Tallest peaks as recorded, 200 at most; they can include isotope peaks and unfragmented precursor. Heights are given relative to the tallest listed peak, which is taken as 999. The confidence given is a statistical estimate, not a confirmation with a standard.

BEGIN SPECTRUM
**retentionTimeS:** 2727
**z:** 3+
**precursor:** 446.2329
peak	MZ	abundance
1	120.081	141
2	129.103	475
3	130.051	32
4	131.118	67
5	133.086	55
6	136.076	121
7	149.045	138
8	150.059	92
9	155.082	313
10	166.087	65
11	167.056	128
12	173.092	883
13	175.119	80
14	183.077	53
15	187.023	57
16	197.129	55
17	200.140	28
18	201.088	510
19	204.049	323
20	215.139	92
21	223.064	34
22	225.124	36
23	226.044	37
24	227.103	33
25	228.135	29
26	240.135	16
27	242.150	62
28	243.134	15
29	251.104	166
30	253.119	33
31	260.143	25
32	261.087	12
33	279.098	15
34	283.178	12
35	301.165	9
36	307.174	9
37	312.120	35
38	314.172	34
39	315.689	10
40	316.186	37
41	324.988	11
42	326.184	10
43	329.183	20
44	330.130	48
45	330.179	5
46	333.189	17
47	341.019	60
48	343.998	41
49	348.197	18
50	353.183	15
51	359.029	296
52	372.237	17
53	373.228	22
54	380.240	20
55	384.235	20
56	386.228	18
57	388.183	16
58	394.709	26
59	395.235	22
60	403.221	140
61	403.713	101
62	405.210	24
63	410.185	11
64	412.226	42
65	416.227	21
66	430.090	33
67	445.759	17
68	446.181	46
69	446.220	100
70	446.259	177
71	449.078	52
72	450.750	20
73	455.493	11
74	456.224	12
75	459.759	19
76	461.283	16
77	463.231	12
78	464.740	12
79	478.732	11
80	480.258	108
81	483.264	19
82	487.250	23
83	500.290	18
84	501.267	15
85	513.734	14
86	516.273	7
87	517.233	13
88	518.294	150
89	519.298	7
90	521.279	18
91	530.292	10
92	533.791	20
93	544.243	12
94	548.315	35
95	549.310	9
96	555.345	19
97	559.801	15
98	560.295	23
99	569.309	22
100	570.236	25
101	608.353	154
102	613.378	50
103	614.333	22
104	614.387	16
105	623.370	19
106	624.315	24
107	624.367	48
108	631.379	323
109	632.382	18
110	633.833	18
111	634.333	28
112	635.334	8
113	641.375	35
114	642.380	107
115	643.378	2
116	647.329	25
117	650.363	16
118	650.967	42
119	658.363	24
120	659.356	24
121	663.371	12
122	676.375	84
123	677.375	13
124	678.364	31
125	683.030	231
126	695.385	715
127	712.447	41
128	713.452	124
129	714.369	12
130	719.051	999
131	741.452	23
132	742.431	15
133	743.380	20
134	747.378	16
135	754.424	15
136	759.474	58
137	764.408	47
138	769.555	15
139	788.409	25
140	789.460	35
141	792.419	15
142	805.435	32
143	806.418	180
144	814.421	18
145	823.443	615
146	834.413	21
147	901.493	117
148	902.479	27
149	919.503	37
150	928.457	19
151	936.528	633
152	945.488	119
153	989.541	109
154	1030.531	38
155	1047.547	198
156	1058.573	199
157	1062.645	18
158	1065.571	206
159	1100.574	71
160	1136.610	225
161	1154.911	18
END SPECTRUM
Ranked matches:
- AEAELQSKRASF (confident, 99%)
Mods: none | Precursor error: -1.1 ppm | Explained intensity: 41% | Cleavages seen: 9 of 11 | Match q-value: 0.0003 | Taxon: Homo sapiens | Residues whose order the peaks leave open: A1-E2, R9-A10
Ion assignments: 166.087 y1, 253.119 y2, 480.258 y4, 608.353 y5, 695.385 y6, 348.197 y6++, 823.443 y7, 412.226 y7++, 936.528 y8, 1065.571 y9, 1136.610 y10, 201.088 b2, 463.231 y4-NH3, 678.364 y6-NH3, 805.435 y7-H2O, 806.418 y7-NH3, 403.221 y7-H2O++, 403.713 y7-NH3++, 919.503 y8-NH3, 459.759 y8-H2O++, 559.801 y10-H2O++, 560.295 y10-NH3++, 183.077 b2-H2O, 533.791 b10-H2O++, 173.092 a2, 215.139 internal-EL-CO, 225.124 internal-EL-H2O, 242.150 internal-LQ, 243.134 internal-EL, 312.120 internal-EAE-H2O, 314.172 internal-AEL, 329.183 internal-LQS, 330.130 internal-EAE, 372.237 internal-SKR, 120.081 imm F

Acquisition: The sample was obtained from Homo sapiens. Frozen tumor tissue homogenized in CHAPS lysis buffer; MHC I complexes immunoprecipitated with W6/32 antibody beads, acid-eluted, peptides desalted on C18 stage tips; label-free nanoLC-MS/MS (C18, positive mode) on Q Exactive HF or Orbitrap Exploris 480. Conditions of this sample: material: lung tumor tissue; clinical group: non-small cell lung carcinoma; extract: MHC class I immunoprecipitation (W6/32), eluted peptides. Keep in mind that nobody digested this sample with a protease before measuring it.